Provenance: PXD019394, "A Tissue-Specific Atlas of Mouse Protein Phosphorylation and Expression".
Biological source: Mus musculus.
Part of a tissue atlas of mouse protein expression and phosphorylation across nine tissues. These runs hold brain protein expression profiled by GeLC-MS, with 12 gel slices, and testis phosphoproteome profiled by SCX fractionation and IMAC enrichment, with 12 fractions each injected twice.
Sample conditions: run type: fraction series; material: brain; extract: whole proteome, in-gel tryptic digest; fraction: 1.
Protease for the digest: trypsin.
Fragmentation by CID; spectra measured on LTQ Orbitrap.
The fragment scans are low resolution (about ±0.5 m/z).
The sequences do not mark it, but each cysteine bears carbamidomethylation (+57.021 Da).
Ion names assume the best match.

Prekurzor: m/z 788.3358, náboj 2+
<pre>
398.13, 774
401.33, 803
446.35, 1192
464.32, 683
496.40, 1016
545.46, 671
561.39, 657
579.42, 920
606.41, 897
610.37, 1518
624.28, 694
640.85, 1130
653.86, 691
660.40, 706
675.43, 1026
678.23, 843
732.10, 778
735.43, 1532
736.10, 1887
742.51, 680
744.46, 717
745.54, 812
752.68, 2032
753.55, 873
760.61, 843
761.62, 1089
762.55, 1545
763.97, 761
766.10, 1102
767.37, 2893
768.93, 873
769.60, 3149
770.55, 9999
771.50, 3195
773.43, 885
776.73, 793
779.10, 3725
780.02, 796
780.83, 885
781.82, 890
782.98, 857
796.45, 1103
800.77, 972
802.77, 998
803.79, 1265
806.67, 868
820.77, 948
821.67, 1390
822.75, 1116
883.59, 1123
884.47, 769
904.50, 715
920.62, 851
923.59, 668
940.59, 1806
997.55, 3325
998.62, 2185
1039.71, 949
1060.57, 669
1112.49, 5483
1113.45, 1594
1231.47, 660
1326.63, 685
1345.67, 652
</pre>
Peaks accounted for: y4 496.40; y5 610.37; y7 796.45; y8 883.59; y9 940.59; y10 997.55; y11 1112.49; y12^2+ 606.41; b5 464.32; b6 579.42; y9-NH3 923.59; b5-H2O 446.35; b6-H2O 561.39; b8-H2O 675.43; b14-H2O 1326.63; p-H2O^2+ 779.10; y8 M+1 884.47; y10 M+1 998.62; y11 M+1 1113.45
Call: GGYSVN[Deamidated]GGSGENTYGR
Reliability: almost certain
Other candidates: none close
Mods: deamidation on N6; Elemental formula: C64H94N20O27; Intensity explained: 34%; Bonds covered: 8 of 15; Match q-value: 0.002; From protein: Serine/threonine-protein kinase SMG1 (Smg1, Q8BKX6); Location: 84-99; Residues whose order the peaks leave open: G1-S4, G10-E11, T13-R16